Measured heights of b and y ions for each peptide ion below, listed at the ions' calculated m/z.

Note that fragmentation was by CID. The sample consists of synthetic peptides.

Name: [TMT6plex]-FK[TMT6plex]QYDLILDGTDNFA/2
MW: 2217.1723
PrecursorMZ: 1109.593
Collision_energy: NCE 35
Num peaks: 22
624.26 1 y6
683.91 17 b7²⁺
734.50 2 b2
739.29 3 y7
740.45 15 b8²⁺
797.97 100 b9²⁺
826.48 3 b10²⁺
852.37 4 y8
862.56 4 b3
877.00 5 b11²⁺
934.51 40 b12²⁺
965.46 1 y9
991.54 25 b13²⁺
1025.62 3 b4
1065.07 15 b14²⁺
1078.54 6 y10
1140.65 21 b5
1253.73 9 b6
1366.81 17 b7
1479.90 18 b8
1594.92 11 b9
1651.95 1 b10

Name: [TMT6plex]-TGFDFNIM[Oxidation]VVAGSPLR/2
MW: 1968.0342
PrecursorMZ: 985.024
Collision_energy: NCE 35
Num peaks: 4
650.33 100 b4
911.45 17 b6
945.52 17 y9
1319.71 33 y12

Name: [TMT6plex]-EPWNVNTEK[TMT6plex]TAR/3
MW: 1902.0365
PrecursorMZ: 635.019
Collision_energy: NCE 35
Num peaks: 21
352.73 5 y4²⁺
359.21 21 b1
456.27 4 b2
467.78 1 y6²⁺
524.80 4 y7²⁺
574.34 6 y8²⁺
642.34 3 b3
704.46 4 y4
724.40 2 y10²⁺
756.39 14 b4
772.92 100 y11²⁺
778.93 9 b9²⁺
829.45 9 b10²⁺
833.50 3 y5
855.46 7 b5
864.97 17 b11²⁺
934.55 3 y6
969.50 3 b6
1048.59 4 y7
1199.59 2 b8
1261.71 1 y9

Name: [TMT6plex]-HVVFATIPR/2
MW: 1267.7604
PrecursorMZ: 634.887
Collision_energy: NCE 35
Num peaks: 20
272.17 14 y2
356.72 8 b4²⁺
367.23 74 b1
385.26 4 y3
392.24 5 b5²⁺
442.76 6 b6²⁺
466.30 48 b2
486.30 15 y4
499.31 3 b7²⁺
547.83 2 b8²⁺
557.34 25 y5
565.37 44 b3
704.41 44 y6
712.43 17 b4
783.47 23 b5
803.48 97 y7
884.52 20 b6
902.55 100 y8
997.60 13 b7
1094.66 5 b8

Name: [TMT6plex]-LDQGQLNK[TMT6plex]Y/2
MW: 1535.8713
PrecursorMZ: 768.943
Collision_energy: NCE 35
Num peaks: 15
343.25 12 b1
458.28 100 b2
539.34 5 y2
540.31 1 y7²⁺
586.34 5 b3
643.36 2 b4
653.38 8 y3
678.41 15 b8²⁺
771.42 1 b5
884.50 4 b6
894.52 2 y5
951.55 9 y6
998.55 3 b7
1079.60 80 y7
1194.63 18 y8

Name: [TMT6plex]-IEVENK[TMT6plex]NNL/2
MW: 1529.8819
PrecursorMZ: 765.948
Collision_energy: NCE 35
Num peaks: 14
343.25 12 b1
472.30 27 b2
571.37 9 b3
586.36 21 b6²⁺
594.82 3 y8²⁺
643.38 21 b7²⁺
700.41 100 b4
717.45 6 y4
814.45 7 b5
831.49 22 y5
960.53 13 y6
1059.60 20 y7
1171.71 4 b6
1188.64 19 y8

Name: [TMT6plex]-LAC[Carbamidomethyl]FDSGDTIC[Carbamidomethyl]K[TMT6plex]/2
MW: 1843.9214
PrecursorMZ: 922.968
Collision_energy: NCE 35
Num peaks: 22
343.25 14 b1
376.28 10 y1
414.29 14 b2
536.31 28 y2
574.32 14 b3
649.39 8 y3
721.39 9 b4
750.44 73 y4
751.84 20 y11²⁺
836.42 100 b5
865.47 6 y5
923.45 1 b6
980.47 4 b7
1009.52 83 y7
1095.50 66 b8
1124.55 16 y8
1196.55 9 b9
1271.61 14 y9
1309.63 10 b10
1431.64 14 y10
1469.66 6 b11
1502.68 21 y11

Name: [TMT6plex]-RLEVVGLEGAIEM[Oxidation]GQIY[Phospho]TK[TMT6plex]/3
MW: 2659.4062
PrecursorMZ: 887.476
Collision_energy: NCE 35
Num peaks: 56
314.70 3 b3²⁺
360.68 2 y3²⁺
364.24 2 b4²⁺
376.28 36 y1
386.27 5 b1
413.77 7 b5²⁺
417.22 5 y4²⁺
442.28 6 b6²⁺
477.32 27 y2
481.25 2 y5²⁺
499.36 19 b2
509.76 5 y6²⁺
563.35 43 b8²⁺
583.28 10 y7²⁺
591.86 29 b9²⁺
627.37 55 b10²⁺
628.40 25 b3
647.80 8 y8²⁺
683.92 38 b11²⁺
704.34 4 y9²⁺
720.35 75 y3
727.47 21 b4
739.86 12 y10²⁺
748.44 58 b12²⁺
768.37 10 y11²⁺
821.96 64 b13²⁺
826.53 42 b5
832.89 16 y12²⁺
833.44 100 y4
850.47 44 b14²⁺
914.50 67 b15²⁺
917.95 13 y14²⁺
961.50 11 y5
967.48 10 y15²⁺
971.04 51 b16²⁺
996.64 18 b7
1017.02 7 y16²⁺
1018.52 45 y6
1081.54 6 y17²⁺
1092.55 20 b17²⁺
1125.68 24 b8
1138.08 3 y18²⁺
1143.08 21 b18²⁺
1165.55 17 y7
1182.70 11 b9
1253.74 25 b10
1294.60 6 y8
1366.83 17 b11
1407.68 5 y9
1478.72 2 y10
1495.87 13 b12
1535.74 8 y11
1642.90 3 b13
1664.78 2 y12
1699.93 3 b14
1827.98 2 b15

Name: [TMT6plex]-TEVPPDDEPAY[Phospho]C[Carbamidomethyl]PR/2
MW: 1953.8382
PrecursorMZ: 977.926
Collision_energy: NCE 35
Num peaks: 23
331.22 6 b1
432.20 20 y3
460.26 67 b2
544.20 1 y8²⁺
559.33 100 b3
656.38 4 b4
698.77 10 y11²⁺
746.27 3 y5
748.30 1 y12²⁺
753.43 2 b5
812.82 5 y13²⁺
843.32 39 y6
868.46 47 b6
983.49 8 b7
1087.39 38 y8
1112.53 20 b8
1202.42 11 y9
1280.62 5 b10
1299.47 30 y10
1396.52 64 y11
1495.59 6 y12
1523.65 3 b11
1683.68 2 b12